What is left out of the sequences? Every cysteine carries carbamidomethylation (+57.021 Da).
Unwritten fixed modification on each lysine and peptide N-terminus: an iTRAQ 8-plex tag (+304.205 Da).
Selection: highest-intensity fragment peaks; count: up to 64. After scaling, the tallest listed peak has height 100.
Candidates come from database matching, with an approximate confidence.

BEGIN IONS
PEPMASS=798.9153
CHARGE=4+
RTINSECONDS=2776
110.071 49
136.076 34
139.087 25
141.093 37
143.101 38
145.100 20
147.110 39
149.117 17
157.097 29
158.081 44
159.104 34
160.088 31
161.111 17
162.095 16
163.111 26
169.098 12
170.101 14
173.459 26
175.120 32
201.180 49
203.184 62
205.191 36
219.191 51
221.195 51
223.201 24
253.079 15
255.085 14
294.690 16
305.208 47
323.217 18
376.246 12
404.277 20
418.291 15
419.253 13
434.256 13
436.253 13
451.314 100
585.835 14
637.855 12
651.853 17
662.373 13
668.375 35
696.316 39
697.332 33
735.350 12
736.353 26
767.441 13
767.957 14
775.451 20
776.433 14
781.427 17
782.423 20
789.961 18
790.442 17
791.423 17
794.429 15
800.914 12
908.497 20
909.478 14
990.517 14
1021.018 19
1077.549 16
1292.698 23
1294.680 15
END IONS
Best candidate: SLSTTNVFACSDRPTVIYSSNHK, 0.60
Neutral mass: 3191.632 Da
Fragment ions:
451.31	y1
110.07	H immonium
305.21	cleaved tag
668.38	y9-NH3++
136.08	Y immonium
908.50	b6
1021.02	b16++
1077.55	b17++
294.69	y2++
794.43	prec-H2O++++
776.43	b5-H2O
990.52	b7-NH3

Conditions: The sample was sourced from Sus scrofa domesticus. Sample conditions: run type: fraction series; strain: Duroc x Landrace x Large White crossbred; material: longissimus dorsi skeletal muscle; multiplexed diets: control (1.31% lysine), lysine deficiency (0.83% lysine), lysine rescue, pooled reference; fraction: 8. The digest was prepared with trypsin. The measurements used Orbitrap Fusion as the mass spectrometer and HCD for fragmentation.